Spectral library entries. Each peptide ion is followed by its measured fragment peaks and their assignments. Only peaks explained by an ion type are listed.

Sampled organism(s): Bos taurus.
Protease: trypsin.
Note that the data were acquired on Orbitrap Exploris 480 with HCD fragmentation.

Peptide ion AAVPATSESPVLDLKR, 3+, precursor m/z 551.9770
1. (115.087,304) "a2"
2. (143.081,511) "b2"
3. (175.119,381) "y1"
4. (270.145,317) "internal PAT"
5. (416.298,343) "y3"
6. (420.768,285) "y7++"
7. (531.325,433) "y4"
8. (573.249,279) "internal PATSES"
9. (622.846,227) "y11++"
10. (644.410,730) "y5"
11. (706.890,305) "y13++"
12. (743.477,226) "y6"
13. (840.531,1000) "y7"
14. (927.563,670) "y8"
15. (1056.604,306) "y9"
16. (1143.638,346) "y10"
17. (1244.684,444) "y11"
Reliability: secure, 99%

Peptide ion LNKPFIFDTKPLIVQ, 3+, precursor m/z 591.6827
1. (120.081,271) "imm(F)"
2. (130.050,719) "y1-NH3"
3. (147.076,1000) "y1"
4. (183.149,168) "internal PL-CO"
5. (185.165,51) "internal IV-CO"
6. (200.139,31) "a2"
7. (211.108,43) "b2-NH3"
8. (211.144,250) "internal PL"
9. (213.159,25) "internal IV"
10. (217.133,57) "internal PF-CO"
11. (228.134,93) "b2"
12. (229.118,35) "y2-NH3"
13. (230.150,23) "internal TK"
14. (243.145,80) "internal NK"
15. (245.128,134) "internal PF"
16. (246.145,204) "y2"
17. (324.228,142) "internal PLI"
18. (339.202,46) "b3-NH3"
19. (356.230,45) "b3"
20. (358.212,98) "internal PFI"
21. (373.224,25) "internal KPF"
22. (423.296,40) "internal PLIV"
23. (452.322,36) "internal KPLI"
24. (486.305,43) "internal KPFI"
25. (569.367,39) "y5"
26. (572.356,25) "a5"
27. (583.318,28) "b5-NH3"
28. (600.350,55) "b5"
29. (620.306,65) "internal PFIFD"
30. (696.407,27) "b6-NH3"
31. (713.435,92) "b6"
32. (860.501,24) "b7"
33. (913.533,26) "y8"
34. (975.531,31) "b8"
35. (1060.597,39) "y9"
36. (1076.588,28) "b9"
37. (1204.675,22) "b10"
Reliability: secure, 99%

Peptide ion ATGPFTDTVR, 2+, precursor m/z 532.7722
1. (120.081,496) "imm(F)"
2. (145.097,296) "a2"
3. (155.081,579) "b2-H2O"
4. (173.092,188) "b2"
5. (175.119,492) "y1"
6. (212.103,199) "b3-H2O"
7. (375.234,234) "y3"
8. (409.213,152) "y7-H2O++"
9. (418.219,446) "y7++"
10. (490.262,342) "y4"
11. (591.310,1000) "y5"
12. (720.365,99) "y6-H2O"
13. (738.379,870) "y6"
14. (835.430,366) "y7"
15. (892.452,742) "y8"
Reliability: secure, 99%

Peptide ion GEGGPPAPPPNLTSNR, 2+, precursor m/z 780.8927
1. (127.086,29) "internal GP-CO"
2. (155.081,58) "internal GP"
3. (159.076,17) "a2"
4. (167.118,14) "internal PP-CO"
5. (169.097,18) "internal PA"
6. (175.119,22) "y1"
7. (187.071,70) "b2"
8. (195.113,26) "internal PP"
9. (212.103,31) "internal PN"
10. (252.134,21) "internal GPP"
11. (266.150,110) "internal PPA"
12. (273.119,19) "a4"
13. (301.114,23) "b4"
14. (323.170,26) "internal GPPA"
15. (341.146,18) "internal EGGP"
16. (376.194,21) "y3"
17. (380.157,25) "b5-H2O"
18. (398.167,37) "b5"
19. (449.741,74) "y8++"
20. (477.243,28) "y4"
21. (495.219,20) "b6"
22. (498.267,198) "y9++"
23. (538.262,48) "a7"
24. (548.246,73) "b7-H2O"
25. (566.257,174) "b7"
26. (582.314,14) "y11++"
27. (630.838,340) "y12++"
28. (663.312,18) "b8"
29. (801.422,64) "y7"
30. (881.450,17) "y8-NH3"
31. (898.474,150) "y8"
32. (977.515,18) "y9-H2O"
33. (978.501,61) "y9-NH3"
34. (995.526,1000) "y9"
35. (1066.564,78) "y10"
36. (1163.617,271) "y11"
37. (1260.672,28) "y12"
Reliability: secure, 99%

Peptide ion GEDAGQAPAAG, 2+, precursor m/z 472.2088
1. (115.086,143) "internal AA-CO"
2. (141.102,468) "internal AP-CO"
3. (143.081,216) "internal AA"
4. (147.076,1000) "y2"
5. (159.076,728) "a2"
6. (169.097,935) "internal AP"
7. (186.087,165) "internal GQ"
8. (187.071,813) "b2"
9. (218.113,130) "y3"
10. (240.134,530) "internal APA"
11. (244.093,88) "internal DAG"
12. (257.124,238) "internal AGQ"
13. (302.098,505) "b3"
14. (311.171,187) "internal APAA"
15. (315.166,934) "y4"
16. (328.161,98) "internal AGQA"
17. (345.140,90) "a4"
18. (355.123,100) "b4-H2O"
19. (372.151,175) "internal DAGQ"
20. (373.133,188) "b4"
21. (386.203,338) "y5"
22. (430.155,102) "b5"
23. (540.200,86) "b6-H2O"
24. (558.215,162) "b6"
25. (612.224,190) "b7-NH3"
26. (629.252,533) "b7"
27. (726.304,104) "b8"
28. (780.316,81) "b9-NH3"
29. (797.341,132) "b9"
Reliability: secure, 99%

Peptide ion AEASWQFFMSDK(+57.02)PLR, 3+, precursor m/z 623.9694
1. (120.081,1000) "imm(F)"
2. (159.077,81) "internal AS"
3. (159.091,503) "imm(W)"
4. (173.092,577) "a2"
5. (175.119,238) "y1"
6. (201.087,585) "b2"
7. (246.124,130) "internal SW-CO"
8. (272.124,78) "b3"
9. (274.118,110) "internal SW"
10. (315.145,113) "internal WQ"
11. (385.256,146) "y3"
12. (570.372,238) "y4"
13. (599.310,75) "y9++"
14. (654.332,137) "y10-H2O++"
15. (685.400,96) "y5"
16. (772.433,300) "y6"
17. (903.469,318) "y7"
18. (1050.540,393) "y8"
19. (1197.609,364) "y9"
20. (1325.671,95) "y10"
Reliability: probable, 90%